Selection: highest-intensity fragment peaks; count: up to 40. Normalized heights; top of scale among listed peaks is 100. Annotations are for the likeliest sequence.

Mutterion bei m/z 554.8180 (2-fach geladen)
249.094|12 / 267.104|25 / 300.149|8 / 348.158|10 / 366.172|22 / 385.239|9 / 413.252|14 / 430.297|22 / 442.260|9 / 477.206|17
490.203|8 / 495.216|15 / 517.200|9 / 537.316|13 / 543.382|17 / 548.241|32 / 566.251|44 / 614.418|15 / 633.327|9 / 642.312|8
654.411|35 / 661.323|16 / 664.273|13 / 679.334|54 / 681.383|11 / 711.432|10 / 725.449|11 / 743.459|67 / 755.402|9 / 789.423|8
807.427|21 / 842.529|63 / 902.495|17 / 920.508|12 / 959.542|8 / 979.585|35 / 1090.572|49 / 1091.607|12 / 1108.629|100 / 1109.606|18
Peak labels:
ion	m/z
p	1108.63
y7	743.46
y8	842.53
b6	679.33
b5	566.25
y9	979.59
b5-H2O	548.24
b2	267.10
b3	366.17
y4	430.30
b7	807.43
b8-H2O	902.50
b4-H2O	477.21
y5	543.38
b6-H2O	661.32
y6	614.42
b4	495.22
y8-NH3++	413.25
b8	920.51
b2-H2O	249.09
y7-H2O	725.45
b3-H2O	348.16
internal EAIK	442.26
internal VEA	300.15
b7-H2O	789.42
Call: EHVEAIKIGL (confidence 99%)
Molecular formula: C50H85N13O15 | Error: -6.6 ppm | Cleavages seen: 8 of 9 | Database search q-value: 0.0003 | Protein match: Outer kinetochore KNL1 complex subunit ZWINT (ZWINT, O95229) | Position in protein: 105-114 | Organism: Homo sapiens | Observed mass: 1107.621 Da

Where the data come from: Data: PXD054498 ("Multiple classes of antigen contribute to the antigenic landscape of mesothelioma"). The sample was taken from Homo sapiens. The sample: material: pleural effusion cells; clinical group: epithelioid malignant pleural mesothelioma; extract: HLA class I peptides (W6/32 immunoprecipitation). No enzymatic digestion preceded the measurement of these peptides. Spectra from Bruker Daltonics timsTOF series.